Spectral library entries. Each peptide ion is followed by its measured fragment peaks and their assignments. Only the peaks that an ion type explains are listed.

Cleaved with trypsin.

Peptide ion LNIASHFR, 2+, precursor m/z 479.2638
120.081 10 F immonium
175.119 15 y1
200.139 21 a2
211.111 14 b2-NH3
228.135 56 b2
309.159 5 y5++
322.183 6 y2
442.224 4 y3-NH3
459.245 10 y3
546.279 42 y4
600.293 7 y5-NH3
617.315 100 y5
619.320 14 b6-NH3
730.399 54 y6
827.421 7 y7-NH3
844.443 32 y7
Estimated confidence: very high, 99%